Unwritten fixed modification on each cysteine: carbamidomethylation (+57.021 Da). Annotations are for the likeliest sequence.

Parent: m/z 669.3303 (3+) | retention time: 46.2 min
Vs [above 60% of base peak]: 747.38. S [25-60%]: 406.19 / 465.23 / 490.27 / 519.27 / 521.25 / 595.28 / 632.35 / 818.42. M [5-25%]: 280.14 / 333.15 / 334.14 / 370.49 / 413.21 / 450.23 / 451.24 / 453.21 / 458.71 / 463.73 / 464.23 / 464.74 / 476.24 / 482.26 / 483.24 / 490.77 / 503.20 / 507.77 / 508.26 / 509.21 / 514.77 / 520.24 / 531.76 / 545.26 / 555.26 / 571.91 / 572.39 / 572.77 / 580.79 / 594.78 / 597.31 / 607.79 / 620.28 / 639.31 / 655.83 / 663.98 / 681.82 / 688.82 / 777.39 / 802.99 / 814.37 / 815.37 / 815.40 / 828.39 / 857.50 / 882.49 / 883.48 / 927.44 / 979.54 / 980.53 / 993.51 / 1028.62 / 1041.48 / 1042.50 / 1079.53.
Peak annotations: y3 +ACR = 406.19, y4 +L = 519.27, y5 +I = 632.35, y6 +D = 747.38, y7 +A = 818.42, y8++ +F = 483.24, y9 +N = 1079.53, b5 = 597.31, b7 +CG = 814.37, b8 +I = 927.44, b8++ = 464.23, b9 +N = 1041.48, b9++ = 521.25, b10++ +F = 594.78, y9-NH3++ = 531.76, internal FAD = 334.14
Proposed sequence: VNVHFCGINFADILACR
Posterior probability: 99%
Could also be: none
PTMs: only the fixed ones; Cleavages seen: 9 of 16; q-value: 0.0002; Precursor neutral mass: 2004.969 Da

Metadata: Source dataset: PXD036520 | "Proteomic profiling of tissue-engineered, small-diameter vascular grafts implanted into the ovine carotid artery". The sample comes from Ovis aries. Proteins were proteolysed with trypsin. Note that the instrument was timsTOF Pro.